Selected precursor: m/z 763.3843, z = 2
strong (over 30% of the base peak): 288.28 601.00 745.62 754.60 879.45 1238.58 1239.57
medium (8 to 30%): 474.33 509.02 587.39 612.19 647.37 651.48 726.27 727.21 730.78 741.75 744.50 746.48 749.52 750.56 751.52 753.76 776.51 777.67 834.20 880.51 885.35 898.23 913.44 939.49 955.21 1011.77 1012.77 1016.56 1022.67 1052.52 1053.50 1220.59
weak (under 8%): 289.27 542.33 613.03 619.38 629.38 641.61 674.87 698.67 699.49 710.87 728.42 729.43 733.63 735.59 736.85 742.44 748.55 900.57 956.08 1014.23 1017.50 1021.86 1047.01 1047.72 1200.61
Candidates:
#1 [Gln->pyro-Glu]-QLTPSHEYIADLR (0.99)
Matched intensity: 57%
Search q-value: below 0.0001
Marked peaks:
mz,ion
288.28,y2
474.33,y4
587.39,y5
750.56,y6
879.45,y7
1016.56,y8
509.02,y8++
1200.61,y10
601.00,y10++
651.48,y11++
647.37,b6
776.51,b7
939.49,b8
1052.52,b9
1238.58,b11
629.38,b6-H2O
1220.59,b11-H2O
619.38,a6
754.60,precursor-H2O++
751.52,y6 13C
880.51,y7 13C
1017.50,y8 13C
1053.50,b9 13C
1239.57,b11 13C

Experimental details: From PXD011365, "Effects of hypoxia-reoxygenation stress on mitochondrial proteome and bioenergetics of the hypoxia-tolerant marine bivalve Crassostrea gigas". The material is from Magallana gigas. Conditions of this sample: material: gill mitochondria; extract: phosphoprotein-enriched mitochondrial proteins. Proteins were proteolysed with trypsin. Fragment masses are of low resolution, good to about 0.5 m/z.